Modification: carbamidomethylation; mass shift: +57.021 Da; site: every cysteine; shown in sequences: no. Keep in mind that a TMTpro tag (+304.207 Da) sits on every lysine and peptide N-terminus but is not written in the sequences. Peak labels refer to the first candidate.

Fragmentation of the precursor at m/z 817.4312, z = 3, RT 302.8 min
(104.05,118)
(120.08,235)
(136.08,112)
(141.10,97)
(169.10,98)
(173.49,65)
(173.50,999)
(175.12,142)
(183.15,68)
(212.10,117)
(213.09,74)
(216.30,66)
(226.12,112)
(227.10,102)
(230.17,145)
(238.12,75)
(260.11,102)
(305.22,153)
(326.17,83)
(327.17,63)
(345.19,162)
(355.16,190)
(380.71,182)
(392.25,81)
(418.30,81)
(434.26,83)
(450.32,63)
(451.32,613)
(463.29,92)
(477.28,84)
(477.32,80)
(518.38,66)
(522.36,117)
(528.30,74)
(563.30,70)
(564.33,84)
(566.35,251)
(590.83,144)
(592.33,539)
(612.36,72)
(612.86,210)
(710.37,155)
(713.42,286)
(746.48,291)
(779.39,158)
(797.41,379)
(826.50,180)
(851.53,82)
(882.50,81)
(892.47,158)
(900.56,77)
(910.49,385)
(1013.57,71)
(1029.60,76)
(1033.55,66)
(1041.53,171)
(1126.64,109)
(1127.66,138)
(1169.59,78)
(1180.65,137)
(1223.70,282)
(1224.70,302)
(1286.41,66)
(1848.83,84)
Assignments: 451.32 [y1 +K]; 566.35 [y2 +D]; 713.42 [y3 +F]; 826.50 [y4 +L]; 1180.65 [y8]; 590.83 [y8^2]; 434.26 [b1 +E]; 563.30 [b2 +E]; 710.37 [b3 +F]; 797.41 [b4 +S]; 910.49 [b5 +I]; 1041.53 [b6 +M]; 1169.59 [b7 +Q]; 779.39 [b4-H2O]; 892.47 [b5-H2O]; 882.50 [a5]; 226.12 [internal PAG]; 327.17 [internal QTP]; 355.16 [internal PAGE]; 104.05 [M immonium]; 120.08 [F immonium]; 305.22 [intact tag]
First choice: EEFSIMQTPAGELFDK
Assignment confidence: confident
PTMs: only the fixed ones
Formula: C98[13C]14H174N20[15N]4O34S
Calculated monoisotopic mass: 2449.2696 Da
Error: +0.9 ppm
Matched intensity: 41%
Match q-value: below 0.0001
Residues whose order the peaks leave open: P9-E12

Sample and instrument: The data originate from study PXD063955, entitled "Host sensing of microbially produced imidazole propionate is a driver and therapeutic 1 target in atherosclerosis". Derived from Mus musculus. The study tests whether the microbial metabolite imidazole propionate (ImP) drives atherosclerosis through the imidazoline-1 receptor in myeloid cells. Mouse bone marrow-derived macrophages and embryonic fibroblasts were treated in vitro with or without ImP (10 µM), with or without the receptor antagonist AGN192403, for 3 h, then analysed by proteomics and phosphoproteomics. The enzyme used for digestion was trypsin. The fragmentation method was HCD, and the measurements were made on Orbitrap Fusion.